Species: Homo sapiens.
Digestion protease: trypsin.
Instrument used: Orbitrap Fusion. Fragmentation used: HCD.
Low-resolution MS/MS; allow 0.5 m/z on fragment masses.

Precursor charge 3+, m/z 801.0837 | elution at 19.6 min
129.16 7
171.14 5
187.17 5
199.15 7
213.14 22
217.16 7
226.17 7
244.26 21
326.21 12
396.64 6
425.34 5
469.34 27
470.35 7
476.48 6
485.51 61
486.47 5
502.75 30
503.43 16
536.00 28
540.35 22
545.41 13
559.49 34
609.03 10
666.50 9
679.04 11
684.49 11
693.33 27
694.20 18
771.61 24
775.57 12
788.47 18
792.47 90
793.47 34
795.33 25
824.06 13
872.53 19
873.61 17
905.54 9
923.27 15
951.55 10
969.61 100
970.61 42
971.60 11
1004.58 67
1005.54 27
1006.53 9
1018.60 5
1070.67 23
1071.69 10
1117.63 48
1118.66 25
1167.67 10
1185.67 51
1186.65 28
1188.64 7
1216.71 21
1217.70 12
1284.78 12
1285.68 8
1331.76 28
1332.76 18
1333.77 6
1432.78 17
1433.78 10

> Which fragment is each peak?
244.26	y2 +PK
469.34	y4 +PQ
684.49	y6 +SK
771.61	y7 +S
872.53	y8 +T
969.61	y9 +P
485.51	y9++
1070.67	y10 +T
536.00	y10++
1185.67	y11 +D
1284.78	y12 +V
187.17	b2 +VS
792.47	b7
1004.58	b9 +PD
502.75	b9++
1117.63	b10 +L
559.49	b10++
1216.71	b11 +V
609.03	b11++
1331.76	b12 +D
1432.78	b13 +T
129.16	y1-H2O
951.55	y9-H2O
1167.67	y11-H2O
666.50	b12++ or y6-H2O
795.33	precursor-H2O+++
470.35	y4 M+1
793.47	b7 M+1
970.61	y9 M+1
1005.54	b9 M+1
1071.69	y10 M+1
1118.66	b10 M+1
1186.65	y11 M+1
1217.70	b11 M+1
1285.68	y12 M+1
1332.76	b12 M+1
1433.78	b13 M+1

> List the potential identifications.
{"VSYRASQPDLVDTPTSSKPQPK": "confident, 99%"}

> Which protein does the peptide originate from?
Proliferation marker protein Ki-67 (MKI67, P46013), residues 1735 to 1756.

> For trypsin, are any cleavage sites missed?
Cleavage was missed after R4, for a total of 1.

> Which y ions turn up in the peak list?
y2, y4, y6, y7, y8, y9, y10, y11 and y12.